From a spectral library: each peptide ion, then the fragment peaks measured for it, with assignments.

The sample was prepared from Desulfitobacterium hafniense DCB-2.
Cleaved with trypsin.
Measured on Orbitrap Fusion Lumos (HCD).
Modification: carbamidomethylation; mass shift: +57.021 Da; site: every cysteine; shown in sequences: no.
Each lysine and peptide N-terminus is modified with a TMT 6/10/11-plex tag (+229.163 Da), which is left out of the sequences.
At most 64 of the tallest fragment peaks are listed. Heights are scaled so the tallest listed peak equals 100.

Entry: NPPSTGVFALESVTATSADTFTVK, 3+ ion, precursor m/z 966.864
120.081	39	imm F
157.134	6	internal-AL-CO
159.114	3	?
171.077	4	internal-ST-H2O
173.093	4	internal-TA
178.252	6	?
185.129	6	internal-AL
189.088	3	internal-ST
199.072	4	?
219.114	6	internal-FA
230.172	22	tag ion
243.135	8	internal-LE
270.146	5	internal-SVT-H2O
288.157	4	internal-SVT
312.157	9	?
344.216	27	b1
345.695	3	?
376.278	48	y1
381.179	3	?
383.211	16	?
392.216	9	?
427.753	5	?
441.269	6	b2
441.751	33	?
475.348	21	y2
511.291	4	?
515.286	35	?
536.807	5	?
539.286	5	internal-PPSTGV
541.799	4	?
550.805	27	?
576.396	22	y3
607.346	7	b4-H2O
625.355	6	b4
686.356	7	?
708.393	4	b5-H2O
723.466	24	y4
726.404	7	b5
757.393	7	?
765.414	3	b6-H2O
783.426	58	b6
824.514	39	y5
854.500	13	a7
864.484	4	b7-H2O
870.478	4	?
882.495	100	b7
922.520	4	y6-NH3
939.542	39	y6
999.521	4	?
1001.568	4	a8
1010.579	21	y7
1029.564	33	b8
1072.607	5	a9
1079.602	3	y8-H2O
1097.612	15	y8
1100.602	56	b9
1180.649	3	y9-H2O
1198.661	15	y9
1213.687	13	b10
1269.696	7	y10
1342.729	8	b11
1370.745	8	y11
1411.752	6	b12-H2O
1429.761	5	b12
Confidence in the match: 99%

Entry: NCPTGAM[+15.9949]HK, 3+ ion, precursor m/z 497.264
100.113	10	?
110.072	30	imm H
114.128	6	?
116.017	4	?
116.071	4	?
136.076	5	?
156.078	5	?
158.093	3	?
167.094	4	?
171.114	4	?
173.129	4	?
173.150	7	?
175.120	11	?
176.160	4	?
178.253	20	?
181.098	6	?
186.154	5	?
221.104	7	?
230.171	100	tag ion
230.178	6	?
248.167	4	?
252.627	4	?
256.165	4	?
257.172	31	y2 2+
273.214	59	?
290.178	6	?
298.691	10	y3-CH4SO 2+
301.209	75	?
316.220	4	a1
328.675	6	?
330.690	4	y3 2+
342.673	20	?
344.215	17	b1
351.678	5	?
361.242	6	?
371.183	11	?
376.278	68	y1
413.237	6	?
414.255	9	?
414.750	4	?
421.781	3	?
436.279	30	?
456.270	12	?
464.274	18	?
475.930	8	p-CH4SO 3+
476.251	10	a2
476.265	9	p-CH4SO 3+ isotope
480.302	5	?
504.247	62	b2
513.338	40	y2
596.375	17	y3-CH4SO
636.333	5	?
667.413	6	y4-CH4SO
674.354	5	a4
702.347	9	b4
724.433	12	y5-CH4SO
731.374	4	a5
759.369	38	b5
802.411	17	a6
825.485	3	y6-CH4SO
826.488	4	?
830.408	25	b6
913.444	10	b7-CH4SO
922.535	4	y7-CH4SO
Confidence in the match: 99%

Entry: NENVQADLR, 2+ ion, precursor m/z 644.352
101.072	2	imm Q
112.088	2	imm R-NH3
115.087	2	?
116.071	2	?
156.114	5	?
158.094	7	y1-NH3
173.151	1	?
175.120	30	y1
176.161	1	?
178.253	3	?
186.154	1	?
188.161	2	?
200.104	1	internal-QA
201.125	3	internal-DL-CO
229.120	1	internal-DL
229.156	1	?
230.172	14	tag ion
244.095	2	internal-EN
247.199	2	?
253.168	2	?
270.194	1	y2-H2O
271.179	10	y2-NH3
288.205	100	y2
297.122	1	?
298.106	1	?
298.190	1	?
315.132	2	internal-QAD
316.221	3	a1
321.179	2	?
343.690	2	?
344.216	9	b1
345.200	1	?
386.206	2	y3-NH3
403.233	2	y3
445.265	6	a2
473.260	12	b2
559.308	4	a3
570.277	2	b3-NH3
585.305	1	y5-NH3
587.304	27	b3
602.330	1	y5
635.838	3	p-NH3 2+
658.377	9	a4
686.372	16	b4
701.400	3	y6
703.400	2	?
786.436	3	a5
797.405	2	b5-NH3
798.417	2	y7-NH3
814.432	12	b5
857.473	1	a6
885.469	4	b6
928.512	2	?
944.486	4	y8
983.470	8	b7-NH3
1000.497	38	b7
1041.501	2	?
1058.530	6	?
1112.541	3	?
1115.552	2	?
1129.567	14	?
1130.567	17	?
1132.576	10	?
1133.574	12	?
Confidence in the match: 99%

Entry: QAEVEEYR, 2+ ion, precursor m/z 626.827
102.056	12	imm E
112.088	5	imm R-NH3
115.088	5	?
116.072	6	?
136.077	39	imm Y
158.094	24	y1-NH3
173.151	5	?
175.120	59	y1
176.161	5	?
178.250	6	?
178.256	3	?
186.154	4	?
188.161	7	?
200.105	6	?
201.089	10	internal-AE
201.125	4	internal-EV-CO
204.112	3	?
206.094	15	?
229.120	7	internal-EV
230.172	50	tag ion
241.084	3	internal-EE-H2O
247.110	5	?
247.199	6	?
259.095	7	internal-EE
265.121	6	?
278.152	3	?
300.158	5	internal-AEV
303.148	4	?
321.158	25	y2-NH3
330.237	22	a1
338.185	100	y2
358.164	5	internal-EVE
358.232	38	b1
401.274	6	a2
429.201	4	internal-AEVE
429.270	21	b2
432.191	5	?
450.202	5	y3-NH3
467.229	23	y3
530.318	11	a3
558.244	3	?
558.313	79	b3
596.272	6	y4
618.316	4	p-NH3 2+
629.387	9	a4
657.382	43	b4
695.341	22	y5
758.431	12	a5
786.425	66	b5
824.384	9	y6
887.473	13	a6
895.421	32	y7
898.443	3	b6-NH3
915.468	51	b6
1005.470	4	?
1006.455	6	?
1023.480	15	?
1050.535	3	?
1077.493	14	?
1080.503	9	?
1094.518	54	?
1095.518	73	?
1097.528	39	?
1098.526	44	?
Confidence in the match: 99%

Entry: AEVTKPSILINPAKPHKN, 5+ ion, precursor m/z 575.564
136.077	5	?
157.098	6	internal-PS-CO
167.083	6	internal-PS-H2O
185.093	7	internal-PS
199.182	4	?
230.172	100	tag ion
235.121	8	internal-PH
249.089	6	?
301.210	7	b1
306.684	4	?
313.246	9	?
314.195	5	y3 2+
330.273	7	?
362.722	5	y4 2+
376.279	10	?
386.263	7	?
417.268	5	y7 3+
429.306	5	internal-AK
430.254	25	b2
455.322	7	internal-KP
457.301	6	?
473.296	6	y2-NH3
480.322	16	?
485.314	5	b5-H2O 2+
490.323	22	y2
494.320	86	b5 2+
498.364	7	?
523.323	5	?
526.359	18	internal-PAK
529.323	12	b3
541.352	10	y5 2+
572.365	23	?
577.358	26	b7-H2O 2+
585.865	4	?
586.363	83	b7 2+
592.382	4	internal-KPH
616.886	11	y7-NH3 2+
619.903	5	?
625.398	42	y7 2+
627.383	13	y3
628.908	67	?
630.371	8	b4
633.900	6	b8-H2O 2+
640.403	10	internal-NPAK
642.410	7	?
642.906	65	b8 2+
647.398	6	?
673.906	8	y8-NH3 2+
682.420	13	y8 2+
685.450	12	?
687.904	7	?
699.448	42	b9 2+
707.410	13	y4-NH3
724.436	47	y4
755.990	5	b10 2+
756.491	6	b10 2+ isotope
813.012	5	b11 2+
831.506	4	?
832.513	6	?
1077.644	5	?
1092.664	4	?
1093.663	6	?
1094.669	9	?
1101.688	5	?
Confidence in the match: 99%